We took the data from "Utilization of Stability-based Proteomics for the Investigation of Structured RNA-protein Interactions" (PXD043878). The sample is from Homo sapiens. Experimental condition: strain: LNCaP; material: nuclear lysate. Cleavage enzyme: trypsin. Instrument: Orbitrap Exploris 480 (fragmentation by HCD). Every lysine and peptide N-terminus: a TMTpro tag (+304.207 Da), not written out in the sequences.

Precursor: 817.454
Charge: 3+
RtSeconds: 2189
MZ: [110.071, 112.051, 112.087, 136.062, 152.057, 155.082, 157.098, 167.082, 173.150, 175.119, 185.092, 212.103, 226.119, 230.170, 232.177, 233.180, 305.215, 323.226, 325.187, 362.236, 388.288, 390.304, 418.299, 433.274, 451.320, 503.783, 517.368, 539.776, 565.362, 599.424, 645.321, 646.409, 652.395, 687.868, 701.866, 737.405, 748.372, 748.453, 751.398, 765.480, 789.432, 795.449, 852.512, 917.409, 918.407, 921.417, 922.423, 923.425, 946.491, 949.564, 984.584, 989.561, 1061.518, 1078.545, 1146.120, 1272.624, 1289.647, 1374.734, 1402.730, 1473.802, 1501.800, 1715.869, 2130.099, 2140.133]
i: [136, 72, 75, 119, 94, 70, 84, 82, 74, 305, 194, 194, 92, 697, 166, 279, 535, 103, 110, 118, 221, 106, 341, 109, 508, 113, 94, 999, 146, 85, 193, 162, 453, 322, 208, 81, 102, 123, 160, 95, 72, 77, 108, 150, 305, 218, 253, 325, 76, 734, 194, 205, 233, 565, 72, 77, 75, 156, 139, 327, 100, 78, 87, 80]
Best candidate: GASGTREDPNLVPSISNK, 99%
Modified residues: only the fixed ones
Calculated mass: 2449.3422 Da
Intensity explained: 54%
Backbone bonds with an ion: 11 of 17
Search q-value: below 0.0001
Source protein: Cytochrome c oxidase subunit 5B, mitochondrial (COX5B, P10606)
Protein positions: 69-86
Peak identities: 539.776 -> b8^2+, 949.564 -> y6, 1078.545 -> b8, 305.215 -> intact tag, 451.320 -> y1, 652.395 -> y3, 1473.802 -> a12, 1061.518 -> b8-17, 701.866 -> b11^2+, 185.092 -> int. PS, 212.103 -> int. PN, 645.321 -> b10^2+, 751.398 -> b12^2+, 1374.734 -> a11, 565.362 -> y2, 1402.730 -> b11, 748.453 -> y4-17, 362.236 -> b1, 325.187 -> int. PNL, 433.274 -> b2, 852.512 -> y5, 1501.800 -> b12, 765.480 -> y4, 157.098 -> int. PS-28, 167.082 -> int. PS-18, 1272.624 -> b10-17, 946.491 -> b7-17, 1289.647 -> b10, 112.087 -> immonium R-17